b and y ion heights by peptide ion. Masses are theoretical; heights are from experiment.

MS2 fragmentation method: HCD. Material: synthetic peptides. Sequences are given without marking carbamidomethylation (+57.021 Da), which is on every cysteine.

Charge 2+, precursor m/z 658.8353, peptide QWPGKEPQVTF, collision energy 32
166.086 64 y1
267.134 40 y2
315.145 22 b2
494.261 8 y4
501.766 16 y9++
591.314 38 y5
720.356 5 y6
848.451 5 y7
905.473 11 y8
1002.525 100 y9

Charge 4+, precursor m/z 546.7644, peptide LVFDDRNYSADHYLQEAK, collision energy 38
147.113 91 y1
213.160 53 b2
218.150 100 y2
347.193 22 y3
444.732 29 y7++
475.251 20 y4
475.255 20 b4
502.246 3 y8++
570.601 7 y14+++
570.602 7 b14+++
588.335 60 y5
657.966 24 y16+++
751.398 64 y6
798.857 6 b13++
986.445 14 y16++

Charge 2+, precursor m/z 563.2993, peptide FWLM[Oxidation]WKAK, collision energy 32
147.113 11 y1
218.150 16 y2
334.155 69 b2
340.183 1 y5++
346.245 12 y3
396.725 7 y6++
447.239 6 b3
489.765 24 y7++
532.324 25 y4
594.274 5 b4
679.360 37 y5
780.354 2 b5
792.444 100 y6
908.449 1 b6
978.523 12 y7

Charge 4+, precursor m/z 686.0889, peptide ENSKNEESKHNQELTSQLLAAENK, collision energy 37
147.113 13 y1
244.093 14 b2
261.156 57 y2
331.125 4 b3
390.198 16 y3
459.220 2 b4
461.235 50 y4
518.897 3 b13+++
532.273 100 y5
590.275 3 b15+++
592.271 4 b10++
619.285 4 b16+++
645.357 76 y6
649.292 3 b11++
702.305 6 b6
713.321 7 b12++
758.441 31 y7
777.843 14 b13++
831.348 4 b7
834.385 14 b14++
871.435 2 y23+++
884.908 10 b15++
886.499 6 y8
918.380 3 b8
928.424 12 b16++
973.531 6 y9
992.454 14 b17++
1046.475 5 b9
1048.996 4 b18++
1074.579 3 y10

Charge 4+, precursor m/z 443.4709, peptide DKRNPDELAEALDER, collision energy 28
175.119 13 y1
210.098 2 y3++
266.640 12 y4++
302.158 1 y5++
304.162 62 y2
363.680 3 b6++
419.188 100 y3
428.201 12 b7++
484.743 32 b8++
520.262 46 b9++
532.273 36 y4
584.783 52 b10++
603.310 23 y5
620.302 36 b11++
726.353 3 b6
732.352 3 y6
855.396 5 b7
968.480 4 b8
1039.517 3 b9

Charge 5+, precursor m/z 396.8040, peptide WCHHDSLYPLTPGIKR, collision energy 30
175.119 22 y1
208.653 1 y3++
237.163 4 y4++
285.690 73 y5++
294.524 21 y8+++
303.214 11 y2
311.121 1 b4++
336.214 34 y6++
347.117 3 b2
368.635 13 b5++
392.756 6 y7++
412.151 50 b6++
416.298 7 y3
441.282 22 y8++
468.693 27 b7++
473.319 32 y4
484.176 4 b3
550.224 4 b8++
570.372 100 y5
621.235 1 b4
671.420 43 y6
736.262 3 b5
784.504 16 y7
823.294 13 b6
936.378 8 b7

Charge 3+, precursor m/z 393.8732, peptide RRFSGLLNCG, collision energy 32
157.108 1 b2++
230.643 1 b3++
236.070 18 y2
274.159 1 b4++
302.669 21 b5++
313.210 1 b2
359.211 100 b6++
415.753 72 b7++
472.775 98 b8++
604.331 3 b5
717.415 12 b6
830.500 3 b7
944.542 1 b8